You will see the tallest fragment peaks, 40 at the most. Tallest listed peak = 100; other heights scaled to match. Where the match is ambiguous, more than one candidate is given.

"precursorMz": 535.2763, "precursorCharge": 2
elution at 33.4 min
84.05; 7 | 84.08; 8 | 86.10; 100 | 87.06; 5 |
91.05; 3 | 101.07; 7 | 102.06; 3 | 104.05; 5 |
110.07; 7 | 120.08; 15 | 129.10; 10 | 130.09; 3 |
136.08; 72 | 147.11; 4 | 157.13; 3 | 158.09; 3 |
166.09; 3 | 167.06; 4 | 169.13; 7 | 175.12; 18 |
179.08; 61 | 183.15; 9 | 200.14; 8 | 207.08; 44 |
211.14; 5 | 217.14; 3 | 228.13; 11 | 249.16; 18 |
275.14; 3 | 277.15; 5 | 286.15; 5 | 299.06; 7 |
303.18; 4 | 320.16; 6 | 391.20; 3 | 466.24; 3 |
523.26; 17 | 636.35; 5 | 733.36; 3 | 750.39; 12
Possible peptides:
1) [+43.0058]-YINIGYQR: good, 90%
Modified residues: carbamylation on the N-terminus
Backbone bonds with an ion: 7 of 7
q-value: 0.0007
Observed mass: 1068.538 Da
Assignments: immonium L/I = 86.10, immonium Y = 136.08, a1+ = 179.08, b1+ = 207.08, y1+ = 175.12, y4+ = 523.26, y6+ = 750.39, IN internal = 228.13, IN-CO internal = 200.14, immonium Q-NH3 = 84.05, immonium Q = 101.07, b2+ = 320.16, immonium N = 87.06, y5+ = 636.35, y2-NH3+ = 286.15, y2+ = 303.18, y6-NH3+ = 733.36, y1-NH3+ = 158.09, y3+ = 466.24

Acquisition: Proteins were cut into peptides with trypsin. Spectra from Q Exactive, fragmentation method HCD.